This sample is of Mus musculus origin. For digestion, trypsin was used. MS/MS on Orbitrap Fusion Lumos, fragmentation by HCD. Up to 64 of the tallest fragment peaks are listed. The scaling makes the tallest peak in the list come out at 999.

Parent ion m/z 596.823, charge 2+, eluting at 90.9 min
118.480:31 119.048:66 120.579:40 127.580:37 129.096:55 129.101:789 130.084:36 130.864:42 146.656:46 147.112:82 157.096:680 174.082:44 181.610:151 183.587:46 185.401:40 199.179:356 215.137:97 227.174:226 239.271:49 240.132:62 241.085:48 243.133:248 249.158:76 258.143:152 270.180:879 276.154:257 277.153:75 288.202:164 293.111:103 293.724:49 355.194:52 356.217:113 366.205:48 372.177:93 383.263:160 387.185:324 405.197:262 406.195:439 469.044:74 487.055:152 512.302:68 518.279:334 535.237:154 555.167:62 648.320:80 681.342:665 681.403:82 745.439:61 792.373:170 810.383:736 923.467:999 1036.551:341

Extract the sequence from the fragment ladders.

The precursor has m/z 596.823 and charge 2+, which gives a neutral mass of 1191.631 Da.

y ions in order from the C-terminus, measured from water plus a proton (19.018):
y1 147.112: +128.094 = K
y2 276.154: +129.042 = E
y3 405.197: +129.043 = E
y4 518.279: +113.082 = L/I
y5 681.342: +163.063 = Y
y6 810.383: +129.041 = E
y7 923.467: +113.084 = L/I
y8 1036.551: +113.084 = L/I
Difference between MH+ and the last y ion: 156.09 = tentatively R, or G + V, order unknown

In the b series, reading runs from the N-terminus and begins at a proton (1.007):
b 157.096: +156.089 = tentatively R, or G + V, order unknown
b 270.180: +113.084 = L/I
b 383.263: +113.083 = L/I
b 512.302: +129.039 = E

Result: <156.089>LLEYLEEK, incomplete where a mass is shown. L = Leu or Ile.

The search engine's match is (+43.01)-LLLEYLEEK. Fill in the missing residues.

(+43.01)-L accounts for the 156.089 gap (calc. 156.090).
Calculated mass 1191.639 Da; observed 1191.631 Da.

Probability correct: 0.90
Peak labels: 923.467 y7, 270.180 b2, 129.101 a1, 810.383 y6, 157.096 b1, 681.342 y5, 406.195 LEY internal, 199.179 LL-CO internal, 1036.551 y8, 518.279 y4, 387.185 y3-H2O, 405.197 y3, 276.154 y2, 243.133 LE internal, 227.174 LL internal, 792.373 y6-H2O, 383.263 b3, 535.237 EYLE internal, 258.143 y2-H2O, 356.217 LLE internal, 293.111 EY internal, 215.137 LE-CO internal, 372.177 LEE internal, 147.112 y1, 249.158 YL-CO internal, 277.153 YL internal, 512.302 b4, 130.084 y1-NH3